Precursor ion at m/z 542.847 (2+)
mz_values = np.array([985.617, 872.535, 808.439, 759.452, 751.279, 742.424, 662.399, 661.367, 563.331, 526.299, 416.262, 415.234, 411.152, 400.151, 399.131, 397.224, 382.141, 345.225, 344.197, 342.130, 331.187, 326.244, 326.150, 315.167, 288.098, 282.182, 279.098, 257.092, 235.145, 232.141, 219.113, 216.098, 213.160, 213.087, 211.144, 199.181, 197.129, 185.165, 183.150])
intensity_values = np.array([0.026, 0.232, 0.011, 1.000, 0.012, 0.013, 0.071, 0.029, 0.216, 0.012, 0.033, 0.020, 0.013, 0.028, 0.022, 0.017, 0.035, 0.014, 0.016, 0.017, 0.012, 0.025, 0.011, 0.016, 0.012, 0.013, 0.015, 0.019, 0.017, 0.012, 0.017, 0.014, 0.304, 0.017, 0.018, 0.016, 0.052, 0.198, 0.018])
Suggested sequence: VLLPVFALGR - 99%
Chemical formula: C53H89N13O11
Calculated monoisotopic mass: 1083.6805 Da
Intensity explained: 87%
Bond coverage: 8 of 9
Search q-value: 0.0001
Protein: Endoribonuclease YSH1 (YSH1, Q06224)
Neutral mass: 1083.679 Da
Order not fixed by the main ion series: G9-R10
Annotated peaks: {"y2 +GR": 232.141, "y3 +L": 345.225, "y4 +A": 416.262, "y5 +F": 563.331, "y6 +V": 662.399, "y7 +P": 759.452, "y8 +L": 872.535, "y9 +L": 985.617, "b2 +VL": 213.160, "b3 +L": 326.244, "y7-NH3": 742.424, "a2": 185.165, "int LP-CO": 183.150, "int PV": 197.129, "int LP": 211.144, "int FA": 219.113, "int PVF": 344.197, "int PVFA": 415.234}

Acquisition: The sample was prepared from Saccharomyces cerevisiae. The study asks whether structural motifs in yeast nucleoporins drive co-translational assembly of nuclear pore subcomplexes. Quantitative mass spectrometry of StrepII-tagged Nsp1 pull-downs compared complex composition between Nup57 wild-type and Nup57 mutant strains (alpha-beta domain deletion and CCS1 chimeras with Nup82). Sample details: material: affinity pull-down eluate. Protein cleavage by trypsin. What were the spectra measured on? Orbitrap Fusion Lumos. Peaks come from MaxQuant's processed lists, in which most multiply charged fragments are given as 1+.